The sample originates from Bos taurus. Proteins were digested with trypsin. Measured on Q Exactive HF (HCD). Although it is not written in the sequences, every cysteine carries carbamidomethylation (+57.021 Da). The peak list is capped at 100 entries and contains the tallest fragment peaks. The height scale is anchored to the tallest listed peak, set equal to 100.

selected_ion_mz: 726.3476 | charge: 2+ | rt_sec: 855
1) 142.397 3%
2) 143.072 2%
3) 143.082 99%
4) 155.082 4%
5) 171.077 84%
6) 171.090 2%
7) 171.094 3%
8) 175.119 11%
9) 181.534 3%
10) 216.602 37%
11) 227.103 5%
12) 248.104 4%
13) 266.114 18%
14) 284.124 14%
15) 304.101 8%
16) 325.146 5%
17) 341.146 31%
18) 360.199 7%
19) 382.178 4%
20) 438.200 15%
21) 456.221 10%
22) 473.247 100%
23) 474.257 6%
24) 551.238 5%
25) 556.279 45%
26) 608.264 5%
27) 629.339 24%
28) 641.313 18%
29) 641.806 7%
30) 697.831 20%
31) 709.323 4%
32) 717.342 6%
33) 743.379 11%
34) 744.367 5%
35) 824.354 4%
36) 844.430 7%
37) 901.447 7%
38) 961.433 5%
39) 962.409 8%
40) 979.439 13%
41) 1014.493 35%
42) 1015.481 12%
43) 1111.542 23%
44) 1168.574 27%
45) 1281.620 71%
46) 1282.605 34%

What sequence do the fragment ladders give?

The 2+ precursor at m/z 726.3476 corresponds to a neutral mass of 1450.681 Da.

y fragments, read from the C-terminus, starting with one water and one proton (19.018):
y1 175.119: +156.101 = R
y3 360.199: +185.080 = maybe A + N, or G + Q; order not shown
y4 473.247: +113.048 = P(+15.99)
y 629.339: +156.092 = maybe R, or G + V; order not shown
y 743.379: +114.040 = N
y 844.430: +101.051 = T
y 901.447: +57.017 = G
y 1014.493: +113.046 = P(+15.99)
y 1111.542: +97.049 = P
y 1168.574: +57.032 = G
y 1281.620: +113.046 = P(+15.99)
From the last y ion to the whole peptide (MH+): 170.07 = a stretch that the mass alone does not identify

b ions: N-terminus first, starting mass one proton (1.007):
b 171.077: +170.070 = a stretch that the mass alone does not identify
b 284.124: +113.047 = P(+15.99)
b 341.146: +57.022 = G
b 438.200: +97.054 = P
b 608.264: +170.064 = a stretch that the mass alone does not identify
b 709.323: +101.059 = T
b 979.439: +270.116 = a stretch that the mass alone does not identify

What the steps support is [170.070 Da]P(+15.99)GPP(+15.99)GTN[156.092 Da]P(+15.99)[185.080 Da]R; they leave the rest open.

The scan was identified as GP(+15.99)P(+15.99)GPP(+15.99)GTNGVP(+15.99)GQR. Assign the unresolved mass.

Gap 170.070 -> GP(+15.99) (170.069)
Gap 156.092 -> GV (156.090)
Gap 185.080 -> GQ (185.080)
Whole peptide: calculated 1450.680 Da, measured 1450.681.

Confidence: 0.90
Labelled peaks:
- 143.08: a2
- 155.08: internal GP
- 171.08: b2
- 175.12: y1
- 227.10: internal P(+15.99)P(+15.99)
- 266.11: b3-H2O
- 284.12: b3
- 341.15: b4
- 360.20: y3
- 438.20: b5
- 456.22: y4-NH3
- 473.25: y4
- 556.28: y11^2
- 608.26: b7
- 629.34: y6
- 641.31: y13^2
- 697.83: y14^2
- 709.32: b8
- 717.34: precursor-H2O^2
- 743.38: y7
- 844.43: y8
- 901.45: y9
- 961.43: b11-H2O
- 979.44: b11
- 1014.49: y10
- 1111.54: y11
- 1168.57: y12
- 1281.62: y13